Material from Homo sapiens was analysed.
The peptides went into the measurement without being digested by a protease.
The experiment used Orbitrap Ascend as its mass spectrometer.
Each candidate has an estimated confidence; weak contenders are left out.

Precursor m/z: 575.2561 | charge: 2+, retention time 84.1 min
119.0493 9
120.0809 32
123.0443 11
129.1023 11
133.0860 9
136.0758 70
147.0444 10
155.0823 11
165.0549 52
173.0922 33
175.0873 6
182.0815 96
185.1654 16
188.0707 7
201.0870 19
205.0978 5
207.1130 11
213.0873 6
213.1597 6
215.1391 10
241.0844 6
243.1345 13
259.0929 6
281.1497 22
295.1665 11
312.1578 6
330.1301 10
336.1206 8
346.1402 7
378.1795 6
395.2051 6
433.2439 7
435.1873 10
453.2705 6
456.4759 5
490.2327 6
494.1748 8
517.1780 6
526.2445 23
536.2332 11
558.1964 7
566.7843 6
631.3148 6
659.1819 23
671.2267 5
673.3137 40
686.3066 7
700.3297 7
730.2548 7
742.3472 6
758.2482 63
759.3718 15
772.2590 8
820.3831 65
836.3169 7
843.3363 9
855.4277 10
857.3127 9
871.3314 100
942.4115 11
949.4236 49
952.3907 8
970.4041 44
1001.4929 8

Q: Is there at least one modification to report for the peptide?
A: No modifications to list.

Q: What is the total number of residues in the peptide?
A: Length: 9 residues.

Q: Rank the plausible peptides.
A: AEEFFMRGY
Assignment confidence: high

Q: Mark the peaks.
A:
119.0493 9 ?
120.0809 32 imm. F
123.0443 11 ?
129.1023 11 ?
133.0860 9 ?
136.0758 70 imm. Y
147.0444 10 ?
155.0823 11 ?
165.0549 52 ?
173.0922 33 a2
175.0873 6 ?
182.0815 96 y1
185.1654 16 ?
188.0707 7 ?
201.0870 19 b2
205.0978 5 ?
207.1130 11 ?
213.0873 6 ?
213.1597 6 ?
215.1391 10 ?
241.0844 6 ?
243.1345 13 ?
259.0929 6 ?
281.1497 22 ?
295.1665 11 ?
312.1578 6 ?
330.1301 10 b3
336.1206 8 ?
346.1402 7 ?
378.1795 6 y3-17
395.2051 6 y3
433.2439 7 ?
435.1873 10 ?
453.2705 6 ?
456.4759 5 ?
490.2327 6 ?
494.1748 8 ?
517.1780 6 ?
526.2445 23 y4
536.2332 11 ?
558.1964 7 ?
566.7843 6 ?
631.3148 6 ?
659.1819 23 ?
671.2267 5 ?
673.3137 40 y5
686.3066 7 ?
700.3297 7 ?
730.2548 7 ?
742.3472 6 ?
758.2482 63 ?
759.3718 15 ?
772.2590 8 ?
820.3831 65 y6
836.3169 7 ?
843.3363 9 ?
855.4277 10 ?
857.3127 9 ?
871.3314 100 ?
942.4115 11 ?
949.4236 49 y7
952.3907 8 ?
970.4041 44 ?
1001.4929 8 ?